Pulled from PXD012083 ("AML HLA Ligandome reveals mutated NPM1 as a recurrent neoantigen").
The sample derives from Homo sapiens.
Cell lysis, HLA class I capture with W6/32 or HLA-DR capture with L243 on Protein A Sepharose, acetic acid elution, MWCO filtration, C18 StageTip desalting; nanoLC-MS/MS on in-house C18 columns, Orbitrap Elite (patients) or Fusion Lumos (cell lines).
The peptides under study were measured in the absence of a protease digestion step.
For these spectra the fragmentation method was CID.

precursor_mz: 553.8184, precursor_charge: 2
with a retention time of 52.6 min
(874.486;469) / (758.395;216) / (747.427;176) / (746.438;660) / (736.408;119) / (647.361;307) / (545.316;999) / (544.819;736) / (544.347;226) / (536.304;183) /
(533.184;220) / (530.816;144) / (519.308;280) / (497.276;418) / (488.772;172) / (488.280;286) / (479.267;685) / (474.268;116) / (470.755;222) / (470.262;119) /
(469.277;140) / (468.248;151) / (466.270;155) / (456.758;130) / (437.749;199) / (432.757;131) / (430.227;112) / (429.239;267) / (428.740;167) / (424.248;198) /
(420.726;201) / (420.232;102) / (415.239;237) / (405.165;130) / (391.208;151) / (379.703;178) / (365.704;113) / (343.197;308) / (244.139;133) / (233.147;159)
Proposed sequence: SRFKQVQTL
Probability correct: 0.99
Precursor mass error: -1.9 ppm
Matched intensity: 57%
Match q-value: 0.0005
Species: Homo sapiens
Measured neutral mass: 1105.622 Da
Explained peaks:
(874.486;469) "b7" / (758.395;216) "?" / (747.427;176) "?" / (746.438;660) "b6" / (736.408;119) "?" / (647.361;307) "b5" / (545.316;999) "prec-NH3++" / (544.819;736) "prec-H2O++" / (544.347;226) "?" / (536.304;183) "?" /
(533.184;220) "?" / (530.816;144) "?" / (519.308;280) "b4" / (497.276;418) "?" / (488.772;172) "?" / (488.280;286) "b8++" / (479.267;685) "b8-H2O++" / (474.268;116) "?" / (470.755;222) "?" / (470.262;119) "?" /
(469.277;140) "?" / (468.248;151) "?" / (466.270;155) "?" / (456.758;130) "?" / (437.749;199) "b7++" / (432.757;131) "?" / (430.227;112) "?" / (429.239;267) "b7-NH3++" / (428.740;167) "b7-H2O++" / (424.248;198) "?" /
(420.726;201) "?" / (420.232;102) "?" / (415.239;237) "?" / (405.165;130) "?" / (391.208;151) "b3" / (379.703;178) "?" / (365.704;113) "?" / (343.197;308) "y3-H2O" / (244.139;133) "b2" / (233.147;159) "y2"